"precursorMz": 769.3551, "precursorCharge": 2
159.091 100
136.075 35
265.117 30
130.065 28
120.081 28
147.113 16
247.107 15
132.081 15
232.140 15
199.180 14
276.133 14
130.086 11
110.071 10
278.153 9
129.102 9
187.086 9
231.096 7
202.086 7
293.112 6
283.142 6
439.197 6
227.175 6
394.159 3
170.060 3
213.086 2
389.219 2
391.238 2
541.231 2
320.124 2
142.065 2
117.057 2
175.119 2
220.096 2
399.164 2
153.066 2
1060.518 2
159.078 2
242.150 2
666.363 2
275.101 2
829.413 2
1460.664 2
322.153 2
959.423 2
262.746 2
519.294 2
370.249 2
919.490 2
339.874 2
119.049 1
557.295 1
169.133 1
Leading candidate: EYWTEYFQIMK
Confidence in the match: 99%
Mods: none | Molecular formula: C74H100N14O20S | Theoretical neutral mass: 1536.6959 Da | Explained intensity: 64% | Order not fixed by the main ion series: E1-Y2, W3-Y6
Peaks accounted for: 120.081 is Imm-F, 129.102 is y1-H2O+, 130.086 is y1-NH3+, 136.075 is Imm-Y, 147.113 is y1+, 159.091 is Imm-W, 213.086 is TE-H2O internal, 231.096 is TE internal, 242.150 is QI internal, 265.117 is a2+, 275.101 is b2-H2O+, 276.133 is FQ internal, 278.153 is y2+, 293.112 is b2+, 389.219 is FQI internal, 391.238 is y3+, 394.159 is TEY internal, 439.197 is YFQ internal, 519.294 is y4+, 541.231 is TEYF internal, 666.363 is y5+

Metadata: Proteolysis was carried out with trypsin. The spectra were recorded with HCD fragmentation.